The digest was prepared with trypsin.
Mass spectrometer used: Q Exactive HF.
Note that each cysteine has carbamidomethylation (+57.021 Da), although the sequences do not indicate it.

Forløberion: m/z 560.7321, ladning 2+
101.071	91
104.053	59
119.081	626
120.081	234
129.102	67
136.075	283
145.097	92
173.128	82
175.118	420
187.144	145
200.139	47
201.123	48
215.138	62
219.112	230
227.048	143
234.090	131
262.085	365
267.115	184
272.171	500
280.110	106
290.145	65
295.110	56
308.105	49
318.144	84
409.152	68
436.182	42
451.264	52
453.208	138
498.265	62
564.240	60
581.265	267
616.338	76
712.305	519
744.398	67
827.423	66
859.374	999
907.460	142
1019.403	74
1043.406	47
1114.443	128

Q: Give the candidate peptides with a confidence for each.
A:
1) TCFMQYDR [99%]

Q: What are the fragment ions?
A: 175.118 y1 +R | 290.145 y2 +D | 453.208 y3 +Y | 581.265 y4 +Q | 712.305 y5 +M | 859.374 y6 +F | 1019.403 y7 +C | 262.085 b2 +TC | 409.152 b3 +F | 436.182 y3-NH3 | 564.240 y4-NH3 | 234.090 a2 | 280.110 internal CF-CO | 308.105 internal CF | 101.071 immonium Q | 104.053 immonium M | 120.081 immonium F | 136.075 immonium Y

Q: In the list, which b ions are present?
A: b2 and b3.